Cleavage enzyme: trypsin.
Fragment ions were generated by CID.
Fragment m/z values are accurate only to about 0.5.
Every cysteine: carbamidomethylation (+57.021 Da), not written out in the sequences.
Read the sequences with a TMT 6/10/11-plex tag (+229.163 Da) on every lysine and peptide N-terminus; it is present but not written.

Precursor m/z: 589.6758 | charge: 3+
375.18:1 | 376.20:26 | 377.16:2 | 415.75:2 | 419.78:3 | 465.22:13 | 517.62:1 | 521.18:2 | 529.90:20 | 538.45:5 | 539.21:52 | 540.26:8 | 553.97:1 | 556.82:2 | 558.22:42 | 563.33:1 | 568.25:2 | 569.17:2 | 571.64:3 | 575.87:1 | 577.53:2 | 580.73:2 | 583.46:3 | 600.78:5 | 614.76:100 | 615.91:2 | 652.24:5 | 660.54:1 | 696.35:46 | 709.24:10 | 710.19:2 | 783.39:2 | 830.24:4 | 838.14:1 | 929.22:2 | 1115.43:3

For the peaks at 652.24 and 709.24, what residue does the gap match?
The separation is 57.00, consistent with glycine (G) at residue mass 57.02.

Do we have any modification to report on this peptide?
No, none.

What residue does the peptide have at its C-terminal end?
Residue: lysine (K).

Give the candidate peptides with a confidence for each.
TVTPAMVEGIYK
Confidence in the match: 99%

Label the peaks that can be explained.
{"y1": 376.20, "y1 13C": 377.16, "b6(2+)": 415.75, "y5(2+)": 419.78, "b7(2+)": 465.22, "b8(2+)": 529.90, "y2": 539.21, "y2 13C": 540.26, "b9(2+)": 558.22, "b10(2+)": 614.76, "y3": 652.24, "b11(2+)": 696.35, "y4": 709.24, "y4 13C": 710.19, "b6": 830.24, "b9": 1115.43}

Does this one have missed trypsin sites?
There are none.

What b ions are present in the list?
b6, b7, b8, b9, b10 and b11.

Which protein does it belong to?
Calmodulin-regulated spectrin-associated protein 3 (Camsap3, Q80VC9), residues 1195 to 1206.

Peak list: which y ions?
y1, y2, y3, y4 and y5.